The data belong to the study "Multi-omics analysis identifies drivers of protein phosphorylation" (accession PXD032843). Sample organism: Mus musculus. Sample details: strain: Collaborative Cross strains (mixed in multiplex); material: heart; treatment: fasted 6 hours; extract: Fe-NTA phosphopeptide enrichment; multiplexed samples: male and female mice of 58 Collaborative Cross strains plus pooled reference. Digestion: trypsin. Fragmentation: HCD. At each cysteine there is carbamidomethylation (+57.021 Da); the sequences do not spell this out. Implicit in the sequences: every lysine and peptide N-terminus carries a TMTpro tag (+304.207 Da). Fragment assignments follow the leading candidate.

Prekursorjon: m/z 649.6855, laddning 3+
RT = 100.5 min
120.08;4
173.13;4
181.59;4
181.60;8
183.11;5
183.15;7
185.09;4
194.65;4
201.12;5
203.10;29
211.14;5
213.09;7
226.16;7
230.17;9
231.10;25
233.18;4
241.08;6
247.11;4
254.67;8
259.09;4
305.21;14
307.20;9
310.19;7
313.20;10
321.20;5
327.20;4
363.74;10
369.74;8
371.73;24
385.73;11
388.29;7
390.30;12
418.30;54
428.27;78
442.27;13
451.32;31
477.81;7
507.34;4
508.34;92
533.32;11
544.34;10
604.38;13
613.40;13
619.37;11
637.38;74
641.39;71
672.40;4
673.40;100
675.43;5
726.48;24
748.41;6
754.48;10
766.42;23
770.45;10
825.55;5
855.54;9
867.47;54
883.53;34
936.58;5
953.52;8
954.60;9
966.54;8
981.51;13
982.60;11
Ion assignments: 173.13 internal VT-CO, 183.11 internal VT-H2O, 183.15 internal PL-CO, 201.12 internal VT, 203.10 internal TE-CO, 211.14 internal PL, 213.09 internal TE-H2O, 226.16 y1++, 231.10 internal TE, 241.08 internal EE-H2O, 254.67 y2++, 259.09 internal EE, 305.21 intact tag, 310.19 y3-H2O++, 390.30 a1, 418.30 b1, 451.32 y1, 508.34 y2, 604.38 b2, 619.37 y3-H2O, 637.38 y3, 673.40 b3-H3PO4, 748.41 y4-H2O, 766.42 y4, 770.45 b4-H3PO4, 867.47 y5, 883.53 b5-H3PO4, 953.52 a5, 966.54 y6, 981.51 b5, 982.60 b6-H3PO4
Interpretation: IWS(ph)PLVTEEGK
Reliability: firm, 99%
Mods: phosphorylation on S3; Molecular formula: C74[13C]14H142N15[15N]4O27P; Bonds covered: 8 of 10; Taxon: Mus musculus